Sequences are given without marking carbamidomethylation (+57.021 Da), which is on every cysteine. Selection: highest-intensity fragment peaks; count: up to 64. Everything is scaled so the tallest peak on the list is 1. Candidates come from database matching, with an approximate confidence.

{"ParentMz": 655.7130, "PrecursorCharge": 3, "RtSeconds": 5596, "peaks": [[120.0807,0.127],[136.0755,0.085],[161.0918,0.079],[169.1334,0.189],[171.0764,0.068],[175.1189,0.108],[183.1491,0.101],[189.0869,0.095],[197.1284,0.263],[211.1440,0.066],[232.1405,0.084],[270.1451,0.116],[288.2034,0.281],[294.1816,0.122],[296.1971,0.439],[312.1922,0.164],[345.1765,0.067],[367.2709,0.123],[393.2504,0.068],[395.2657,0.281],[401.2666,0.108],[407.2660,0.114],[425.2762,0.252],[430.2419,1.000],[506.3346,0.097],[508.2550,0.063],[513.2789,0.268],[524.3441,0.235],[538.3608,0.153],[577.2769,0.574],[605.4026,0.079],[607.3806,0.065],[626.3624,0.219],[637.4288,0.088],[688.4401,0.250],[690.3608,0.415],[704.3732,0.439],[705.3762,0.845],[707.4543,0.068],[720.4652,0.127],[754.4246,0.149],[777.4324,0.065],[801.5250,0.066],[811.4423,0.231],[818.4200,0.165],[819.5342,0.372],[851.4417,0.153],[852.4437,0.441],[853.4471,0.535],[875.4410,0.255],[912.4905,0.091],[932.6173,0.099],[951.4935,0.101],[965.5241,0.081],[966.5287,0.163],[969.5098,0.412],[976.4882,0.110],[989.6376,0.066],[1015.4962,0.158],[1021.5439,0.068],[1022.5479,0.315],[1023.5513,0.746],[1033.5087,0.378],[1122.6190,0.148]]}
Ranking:
1) VPVVPITLIGTGQIM[Oxidation]PTGR - 99%
Modifications: oxidation on M15 | Theoretical neutral mass: 1964.1129 Da | Intensity explained: 57% | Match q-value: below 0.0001 | Taxon: Pisum sativum | Observed mass: 1964.117 Da | Order not fixed by the main ion series: V1-P2, P5-I6, T7-L8, P16-T17
Annotated peaks:
mz,ion
169.1334,a2
175.1189,y1
197.1284,b2
232.1405,y2
294.1816,int. PIT-H2O
296.1971,b3
312.1922,int. PIT
367.2709,a4
393.2504,int. PVVP
395.2657,b4
425.2762,int. PITL
430.2419,y4
506.3346,int. PVVPI
508.2550,y10-H2O^2
513.2789,y5-CH4SO
538.3608,int. PITLI
577.2769,y5
605.4026,b6
607.3806,int. PVVPIT
626.3624,y6-CH4SO
688.4401,b7-H2O
690.3608,y6
754.4246,y7-CH4SO
801.5250,b8-H2O
811.4423,y8-CH4SO
818.4200,y7
819.5342,b8
875.4410,y8
912.4905,y9-CH4SO
932.6173,b9
969.5098,y10-CH4SO
976.4882,y9
989.6376,b10
1015.4962,y10-H2O
1033.5087,y10
Likely co-fragmented peptide: TSVGLFPGFDLR (2+), giving b2 189.0869, y2 288.2034, b4 345.1765, y6 704.3732, y7 851.4417, y9 1021.5439

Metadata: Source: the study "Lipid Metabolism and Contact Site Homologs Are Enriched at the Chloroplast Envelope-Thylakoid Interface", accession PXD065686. Sample: Lathyrus oleraceus. The sample: material: chloroplast membrane fraction; extract: sucrose gradient membrane fraction, in-gel tryptic digest. The protease used was trypsin. The mass spectrometer used for acquisition was Orbitrap Eclipse.